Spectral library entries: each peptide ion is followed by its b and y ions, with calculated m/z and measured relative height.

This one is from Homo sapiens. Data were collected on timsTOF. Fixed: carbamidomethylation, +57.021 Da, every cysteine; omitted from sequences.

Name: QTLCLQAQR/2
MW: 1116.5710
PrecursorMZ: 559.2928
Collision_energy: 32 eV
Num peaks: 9
303.178 89 y2
374.215 63 y3
502.273 100 y4
615.357 86 y5
744.371 54 b6
775.388 34 y6
815.408 42 b7
888.472 49 y7
943.467 95 b8

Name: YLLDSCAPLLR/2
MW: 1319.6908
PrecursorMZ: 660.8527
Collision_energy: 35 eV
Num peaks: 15
277.155 44 b2
390.239 21 b3
498.340 100 y4
505.266 29 b4
569.377 44 y5
592.298 39 b5
729.408 50 y6
752.328 25 b6
816.440 94 y7
920.418 35 b8
931.467 68 y8
1033.502 32 b9
1044.551 55 y9
1146.586 23 b10
1157.635 20 y10

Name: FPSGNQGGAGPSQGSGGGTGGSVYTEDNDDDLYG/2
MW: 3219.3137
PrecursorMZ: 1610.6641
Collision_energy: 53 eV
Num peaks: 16
389.182 100 b4
467.214 43 y4
688.305 54 b7
745.326 85 b8
816.363 61 b9
873.385 54 b10
1057.470 57 b12
1156.428 64 y10
1185.528 67 b13
1242.550 40 b14
1319.491 83 y11
1329.582 82 b15
1418.559 36 y12
1500.646 44 b18
1601.694 66 b19
1658.715 34 b20

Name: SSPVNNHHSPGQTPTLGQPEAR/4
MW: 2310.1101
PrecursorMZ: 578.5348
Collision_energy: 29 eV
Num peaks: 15
246.156 58 y2
375.199 100 y3
472.251 48 y4
484.762 54 y9 2+
600.310 41 y5
621.784 52 b12 2+
657.331 81 y6
720.834 79 b14 2+
770.416 55 y7
771.358 45 b15 2+
827.900 96 b16 2+
856.411 19 b17 2+
871.463 19 y8
968.516 27 y9
1343.609 27 b13

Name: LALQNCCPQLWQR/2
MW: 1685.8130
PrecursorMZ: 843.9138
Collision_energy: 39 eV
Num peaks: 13
303.178 70 y2
426.271 90 b4
489.257 51 y3
540.314 52 b5
602.341 73 y4
730.399 44 y5
827.452 100 y6
957.428 27 b8
987.483 39 y7
1085.487 29 b9
1147.514 43 y8
1261.557 46 y9
1384.650 63 b11

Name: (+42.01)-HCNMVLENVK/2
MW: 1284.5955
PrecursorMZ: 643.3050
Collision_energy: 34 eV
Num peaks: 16
246.181 59 y2
340.107 43 b2
360.224 68 y3
454.150 36 b3
489.267 100 y4
585.191 39 b4
602.351 36 y5
684.259 51 b5
701.419 25 y6
797.343 37 b6
832.460 48 y7
926.386 31 b7
946.503 41 y8
1040.429 16 b8
1106.533 34 y9
1139.497 43 b9

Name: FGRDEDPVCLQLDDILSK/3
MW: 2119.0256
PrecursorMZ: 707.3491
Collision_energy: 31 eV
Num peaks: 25
347.229 36 y3
360.651 12 b6 2+
409.177 56 b7 2+
458.712 63 b8 2+
522.800 31 y9 2+
538.727 49 b9 2+
595.269 58 b10 2+
602.816 22 y10 2+
605.268 34 b5
652.350 54 y11 2+
659.298 48 b11 2+
690.367 54 y6
700.876 30 y12 2+
720.295 26 b6
773.354 26 b13 2+
803.451 100 y7
817.348 31 b7
916.416 41 b8
931.509 33 y8
943.951 77 b16 2+
1044.594 36 y9
1076.447 21 b9
1189.531 22 b10
1204.624 19 y10
1303.693 27 y11

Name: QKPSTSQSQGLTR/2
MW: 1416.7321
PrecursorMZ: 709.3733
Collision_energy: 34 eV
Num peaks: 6
446.272 100 y4
574.331 87 y5
789.421 23 y7
876.453 22 y8
977.501 48 y9
1161.586 51 y11

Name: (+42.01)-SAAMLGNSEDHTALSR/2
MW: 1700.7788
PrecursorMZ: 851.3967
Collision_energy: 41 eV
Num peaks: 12
272.124 63 b3
446.272 48 y4
516.249 27 b5
573.270 55 b6
799.406 73 y7
928.448 42 y8
1015.480 100 y9
1129.523 45 y10
1155.474 57 b11
1186.545 31 y11
1256.521 40 b12
1299.629 60 y12

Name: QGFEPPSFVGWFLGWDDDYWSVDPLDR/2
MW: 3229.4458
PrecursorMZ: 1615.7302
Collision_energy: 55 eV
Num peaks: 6
403.230 24 y3
500.283 55 y4
615.310 35 y5
801.410 41 y7
987.489 100 y8
1150.553 54 y9